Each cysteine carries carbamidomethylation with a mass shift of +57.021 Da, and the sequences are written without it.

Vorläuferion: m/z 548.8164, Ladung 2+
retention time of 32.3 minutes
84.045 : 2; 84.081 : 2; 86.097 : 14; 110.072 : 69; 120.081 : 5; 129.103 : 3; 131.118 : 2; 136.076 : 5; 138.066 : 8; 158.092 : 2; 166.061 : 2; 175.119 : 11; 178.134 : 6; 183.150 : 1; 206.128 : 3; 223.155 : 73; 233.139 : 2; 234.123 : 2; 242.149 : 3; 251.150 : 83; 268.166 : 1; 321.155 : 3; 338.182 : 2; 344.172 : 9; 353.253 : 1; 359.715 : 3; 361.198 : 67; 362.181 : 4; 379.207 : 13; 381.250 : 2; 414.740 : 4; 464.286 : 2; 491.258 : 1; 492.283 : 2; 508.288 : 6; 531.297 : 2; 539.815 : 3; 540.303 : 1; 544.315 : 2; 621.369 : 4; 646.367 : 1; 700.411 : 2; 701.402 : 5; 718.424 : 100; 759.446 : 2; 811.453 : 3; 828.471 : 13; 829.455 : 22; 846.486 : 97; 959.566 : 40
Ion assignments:
mz,ion
84.045,imm Q-NH3
86.097,imm L/I
110.072,imm H
136.076,imm Y
158.092,y1-NH3
175.119,y1
223.155,a2
233.139,b2-H2O
242.149,int LQ
251.150,b2
268.166,int PLG
321.155,y2-NH3
338.182,y2
359.715,y6++
361.198,b3-H2O
362.181,b3-NH3
379.207,b3
381.250,int PLGL
491.258,y4-NH3
508.288,y4
539.815,precursor-H2O++
540.303,precursor-NH3++
544.315,int PLGLY
621.369,y5
646.367,b6
701.402,y6-NH3
718.424,y6
759.446,b7
829.455,y7-NH3
846.486,y7
959.566,y8
Proposed sequence: HLQPLGLYR [99%]
Error: -0.6 ppm; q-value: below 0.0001; From protein: Actin patches distal protein 1 (SMACR_07914, A0A8S8ZQ13)

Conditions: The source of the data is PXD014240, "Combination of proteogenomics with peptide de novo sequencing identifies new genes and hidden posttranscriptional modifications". The sample derives from Sordaria macrospora. Sample conditions: strain: R19027 (wild type); genotype: wild type; genome: PRJNA391581; material: mycelium; time: 7 days; medium: BMM liquid medium; method: trypsin digestion, pH 8. Digest: trypsin.